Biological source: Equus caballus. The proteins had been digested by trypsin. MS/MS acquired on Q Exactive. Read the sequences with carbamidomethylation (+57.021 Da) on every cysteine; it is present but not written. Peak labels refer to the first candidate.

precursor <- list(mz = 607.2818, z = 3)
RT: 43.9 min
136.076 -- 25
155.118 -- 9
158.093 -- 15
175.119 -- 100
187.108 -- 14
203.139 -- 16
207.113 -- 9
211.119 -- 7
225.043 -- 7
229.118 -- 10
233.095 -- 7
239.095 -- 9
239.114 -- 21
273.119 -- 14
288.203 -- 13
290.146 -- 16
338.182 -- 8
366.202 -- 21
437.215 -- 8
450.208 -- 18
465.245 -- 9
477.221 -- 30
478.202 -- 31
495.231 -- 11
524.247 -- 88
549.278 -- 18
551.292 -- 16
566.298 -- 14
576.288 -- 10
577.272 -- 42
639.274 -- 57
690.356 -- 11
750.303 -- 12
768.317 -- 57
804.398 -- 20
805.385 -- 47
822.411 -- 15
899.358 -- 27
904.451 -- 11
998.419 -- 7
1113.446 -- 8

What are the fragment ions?
175.12 is y1, 290.15 is y2, 437.22 is y3, 524.25 is y4, 639.27 is y5, 768.32 is y6, 899.36 is y7, 998.42 is y8, 1113.45 is y9, 495.23 is b4, 822.41 is b7, 158.09 is y1-NH3, 273.12 is y2-NH3, 750.30 is y6-H2O, 239.11 is b2-H2O, 477.22 is b4-H2O, 478.20 is b4-NH3, 576.29 is b5-H2O, 577.27 is b5-NH3, 690.36 is b6-NH3, 804.40 is b7-H2O, 805.39 is b7-NH3, 904.45 is b8-NH3, 229.12 is internal LD, 338.18 is internal THV, 465.25 is internal HVLD

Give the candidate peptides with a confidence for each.
- QQTHVLDVMQ(deam)DSFDR (confident, 99%)

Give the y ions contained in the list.
y1, y2, y3, y4, y5, y6, y7, y8 and y9.

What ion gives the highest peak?
m/z 175.119 is labelled y1, which refers to the last residue (R), charge 1+.